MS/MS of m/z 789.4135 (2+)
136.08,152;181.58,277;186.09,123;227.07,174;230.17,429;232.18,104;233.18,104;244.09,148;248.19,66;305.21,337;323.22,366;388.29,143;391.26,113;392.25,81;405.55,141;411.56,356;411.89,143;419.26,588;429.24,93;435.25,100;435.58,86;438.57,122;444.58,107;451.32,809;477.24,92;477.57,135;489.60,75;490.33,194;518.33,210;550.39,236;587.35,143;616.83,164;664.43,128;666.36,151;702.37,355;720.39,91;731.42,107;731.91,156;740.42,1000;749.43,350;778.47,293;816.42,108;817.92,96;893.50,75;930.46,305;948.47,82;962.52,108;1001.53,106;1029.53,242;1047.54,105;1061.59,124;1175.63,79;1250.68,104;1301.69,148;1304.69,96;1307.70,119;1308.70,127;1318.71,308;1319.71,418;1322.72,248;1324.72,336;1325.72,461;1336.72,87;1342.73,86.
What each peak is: 451.32 -> y1 +K[TMTpro] | 550.39 -> y2 +V | 664.43 -> y3 +N | 778.47 -> y4 +N | 893.50 -> y5 +D | 419.26 -> b1 +[TMTpro]-N | 518.33 -> b2 +V | 962.52 -> y6-H3PO4 | 1061.59 -> y7-H3PO4 | 587.35 -> b3-H3PO4 | 702.37 -> b4-H3PO4 | 816.42 -> b5-H3PO4 | 930.46 -> b6-H3PO4 | 1029.53 -> b7-H3PO4 | 391.26 -> a1 | 490.33 -> a2 | 740.42 -> precursor-H3PO4++ | 305.21 -> cleaved tag
Peptide candidates:
1. [TMTpro]-NVS[Phospho]DNNVK[TMTpro] (0.99)
Elemental formula: C51[13C]14H111N14[15N]4O24P | Theoretical neutral mass: 1576.8107 Da | Bond coverage: 7 of 7 | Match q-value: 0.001 | Protein: Chorein N-terminal domain-containing protein (PF3D7_0522400, C0H4F8) | Protein positions: 8256-8263 | Precursor neutral mass: 1576.812 Da | Order taken from the database: none

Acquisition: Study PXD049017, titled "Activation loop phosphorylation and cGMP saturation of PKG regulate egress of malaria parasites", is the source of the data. organism=Plasmodium falciparum 3D7. The sample: strain: 3D7; material: schizonts; treatment: compound 2 for 2 h then washout for 15 min; extract: phosphopeptides (SMOAC TiO2 and Fe-NTA), high pH reversed-phase fraction; tmt mix: PKG-GFP control, pkg T695A and pkg T695E lines (rapamycin treated), 3 biological x 2 technical replicates; fraction: 4. Proteolytic enzyme: trypsin. Spectra from Orbitrap Eclipse, fragmentation method HCD.